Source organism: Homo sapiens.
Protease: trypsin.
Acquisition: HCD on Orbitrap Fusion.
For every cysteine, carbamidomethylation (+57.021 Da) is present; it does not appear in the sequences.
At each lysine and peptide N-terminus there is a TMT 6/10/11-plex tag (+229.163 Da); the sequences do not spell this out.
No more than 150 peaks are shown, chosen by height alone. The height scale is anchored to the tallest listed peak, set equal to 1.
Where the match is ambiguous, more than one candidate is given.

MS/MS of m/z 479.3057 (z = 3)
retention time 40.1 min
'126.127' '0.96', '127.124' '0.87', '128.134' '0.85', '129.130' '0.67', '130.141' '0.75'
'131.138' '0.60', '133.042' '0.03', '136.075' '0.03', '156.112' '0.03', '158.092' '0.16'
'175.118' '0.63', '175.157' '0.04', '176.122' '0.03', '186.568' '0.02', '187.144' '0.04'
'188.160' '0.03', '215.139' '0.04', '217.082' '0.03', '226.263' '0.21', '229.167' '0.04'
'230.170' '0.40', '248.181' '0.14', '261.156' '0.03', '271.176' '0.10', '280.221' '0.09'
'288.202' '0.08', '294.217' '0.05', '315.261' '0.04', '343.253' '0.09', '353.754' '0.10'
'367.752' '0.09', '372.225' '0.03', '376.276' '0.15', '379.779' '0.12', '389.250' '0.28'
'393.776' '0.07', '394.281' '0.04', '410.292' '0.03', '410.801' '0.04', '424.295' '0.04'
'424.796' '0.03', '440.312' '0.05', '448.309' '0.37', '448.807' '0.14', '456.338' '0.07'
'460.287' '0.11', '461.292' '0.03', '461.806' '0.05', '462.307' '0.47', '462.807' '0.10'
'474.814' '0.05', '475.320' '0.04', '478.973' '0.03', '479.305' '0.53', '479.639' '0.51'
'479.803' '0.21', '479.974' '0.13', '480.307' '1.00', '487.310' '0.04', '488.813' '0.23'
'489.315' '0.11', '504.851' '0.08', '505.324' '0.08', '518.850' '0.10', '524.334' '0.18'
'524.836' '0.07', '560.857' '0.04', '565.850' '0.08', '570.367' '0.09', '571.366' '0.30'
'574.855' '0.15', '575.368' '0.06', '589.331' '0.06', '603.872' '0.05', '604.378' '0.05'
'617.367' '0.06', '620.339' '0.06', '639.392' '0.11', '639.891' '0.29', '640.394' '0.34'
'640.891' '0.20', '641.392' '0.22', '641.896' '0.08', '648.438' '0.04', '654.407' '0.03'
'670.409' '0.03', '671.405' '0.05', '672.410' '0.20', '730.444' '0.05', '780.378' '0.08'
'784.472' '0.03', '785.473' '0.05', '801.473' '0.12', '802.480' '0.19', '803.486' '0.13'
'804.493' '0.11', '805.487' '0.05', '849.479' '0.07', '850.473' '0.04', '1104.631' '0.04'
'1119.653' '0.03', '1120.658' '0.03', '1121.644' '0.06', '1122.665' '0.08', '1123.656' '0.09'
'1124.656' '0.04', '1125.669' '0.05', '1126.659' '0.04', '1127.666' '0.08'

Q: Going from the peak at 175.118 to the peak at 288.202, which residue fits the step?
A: The separation is 113.084, consistent with leucine or isoleucine (L/I) at residue mass 113.084.

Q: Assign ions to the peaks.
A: [(175.118, "y1"), (288.202, "y2"), (389.250, "y3"), (460.287, "y4"), (589.331, "y5"), (849.479, "y7"), (294.217, "b1++"), (367.752, "b2++"), (424.295, "b3++"), (488.813, "b4++"), (524.334, "b5++"), (574.855, "b6++"), (158.092, "y1-NH3"), (271.176, "y2-NH3"), (372.225, "y3-NH3"), (565.850, "b6-H2O++"), (479.305, "prec+++"), (230.170, "tag ion"), (126.127, "tag reporter"), (127.124, "tag reporter"), (128.134, "tag reporter"), (129.130, "tag reporter"), (130.141, "tag reporter"), (131.138, "tag reporter"), (176.122, "y1 M+1"), (424.796, "b3++ M+1"), (461.292, "y4 M+1"), (479.639, "prec+++ M+1"), (479.974, "prec+++ M+2"), (489.315, "b4++ M+1"), (524.836, "b5++ M+1")]

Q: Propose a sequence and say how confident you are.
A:
  KFLEATLR (confident)

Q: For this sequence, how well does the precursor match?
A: The computed m/z is 479.3061; the error is therefore -0.8 ppm.

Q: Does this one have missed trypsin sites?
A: Cleavage did not occur after K1; the total is 1.

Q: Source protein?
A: Glutaminyl-peptide cyclotransferase-like protein (QPCTL, Q9NXS2), residues 117 to 124.